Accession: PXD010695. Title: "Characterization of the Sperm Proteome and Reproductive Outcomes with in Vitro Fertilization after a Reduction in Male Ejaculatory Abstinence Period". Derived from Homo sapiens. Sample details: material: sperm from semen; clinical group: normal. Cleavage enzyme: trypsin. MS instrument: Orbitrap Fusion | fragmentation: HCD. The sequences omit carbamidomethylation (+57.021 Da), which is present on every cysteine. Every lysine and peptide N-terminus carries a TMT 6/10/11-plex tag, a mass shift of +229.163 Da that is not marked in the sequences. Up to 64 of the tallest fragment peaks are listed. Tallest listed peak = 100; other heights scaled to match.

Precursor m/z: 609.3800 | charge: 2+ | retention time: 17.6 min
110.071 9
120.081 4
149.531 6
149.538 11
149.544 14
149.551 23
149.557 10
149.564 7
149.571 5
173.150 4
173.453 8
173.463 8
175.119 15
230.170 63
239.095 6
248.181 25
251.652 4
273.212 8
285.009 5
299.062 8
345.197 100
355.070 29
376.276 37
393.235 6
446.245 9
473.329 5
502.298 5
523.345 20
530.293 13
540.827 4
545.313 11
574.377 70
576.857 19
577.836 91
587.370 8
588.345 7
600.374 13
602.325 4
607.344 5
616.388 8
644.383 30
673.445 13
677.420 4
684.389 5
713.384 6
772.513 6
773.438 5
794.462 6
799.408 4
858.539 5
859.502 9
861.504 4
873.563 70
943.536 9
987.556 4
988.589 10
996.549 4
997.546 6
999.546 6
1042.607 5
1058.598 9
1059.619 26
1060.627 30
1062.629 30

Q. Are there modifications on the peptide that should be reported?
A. Yes, the peptide has deamidation on N1.

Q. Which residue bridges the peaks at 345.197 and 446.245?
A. Subtraction gives 101.048, which matches the residue mass of threonine (T) (101.048).

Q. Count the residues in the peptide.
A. It contains 7 residues.

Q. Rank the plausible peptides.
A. N[Deamidated]TVVPTK, 0.98

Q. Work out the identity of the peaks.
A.
cleaved tag: 230.170
b1: 345.197
y1: 376.276
b2: 446.245
b3: 545.313
y3: 574.377
precursor-H2O++: 600.374
a4: 616.388
b4: 644.383
y4: 673.445
y5: 772.513
y6: 873.563

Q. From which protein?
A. Endoplasmic reticulum chaperone BiP (HSPA5, P11021), residues 440 to 446.

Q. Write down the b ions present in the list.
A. b1, b2, b3 and b4.

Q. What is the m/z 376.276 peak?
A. Identity of m/z 376.276: y1 - the last residue (K), charge 1+.